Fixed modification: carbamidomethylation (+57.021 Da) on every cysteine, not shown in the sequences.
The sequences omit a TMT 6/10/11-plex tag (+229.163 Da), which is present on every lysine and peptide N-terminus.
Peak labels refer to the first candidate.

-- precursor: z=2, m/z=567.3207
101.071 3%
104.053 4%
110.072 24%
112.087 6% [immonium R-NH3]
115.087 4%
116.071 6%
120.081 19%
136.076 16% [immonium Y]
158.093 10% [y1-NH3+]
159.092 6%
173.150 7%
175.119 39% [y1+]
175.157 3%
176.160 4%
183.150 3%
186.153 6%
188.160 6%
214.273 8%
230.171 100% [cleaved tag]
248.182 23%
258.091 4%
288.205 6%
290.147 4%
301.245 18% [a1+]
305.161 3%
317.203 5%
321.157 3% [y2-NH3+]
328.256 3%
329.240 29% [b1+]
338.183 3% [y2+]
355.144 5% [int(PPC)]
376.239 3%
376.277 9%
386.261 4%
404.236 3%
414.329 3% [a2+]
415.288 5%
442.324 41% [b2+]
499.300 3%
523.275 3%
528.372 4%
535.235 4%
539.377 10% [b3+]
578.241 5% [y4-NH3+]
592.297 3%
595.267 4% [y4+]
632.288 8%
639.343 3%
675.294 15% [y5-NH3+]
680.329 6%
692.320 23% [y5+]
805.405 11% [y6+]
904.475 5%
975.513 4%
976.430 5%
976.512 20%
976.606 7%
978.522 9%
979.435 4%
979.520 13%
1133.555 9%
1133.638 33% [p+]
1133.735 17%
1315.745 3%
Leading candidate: VLPPCYR [fairly high]
Chemical formula: C49[13C]4H85N12[15N]O12S | Precursor mass error: +0.2 ppm | Matched intensity: 55% | Bond coverage: 5 of 6 | Protein match: Uncharacterized protein C1orf198 (C1orf198, Q9H425) | Residues: 224-230 | Organism: Homo sapiens | Order taken from the database: P4-C5

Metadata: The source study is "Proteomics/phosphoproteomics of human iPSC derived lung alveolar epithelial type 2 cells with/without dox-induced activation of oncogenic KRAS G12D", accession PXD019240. The material is from Homo sapiens. Sample conditions: strain: iPSC line with NKX2-1 GFP and SFTPC tdTomato reporters; material: iPSC-derived alveolar epithelial type 2 cells; genotype: doxycycline-inducible KRAS G12D in AAVS1; extract: whole proteome; tmt mix: doxycycline vs vehicle. Proteolysis: trypsin. Recorded on Q Exactive HF-X. These are deconvoluted peaks, so an ion of higher charge, the precursor included, can appear at its 1+ m/z.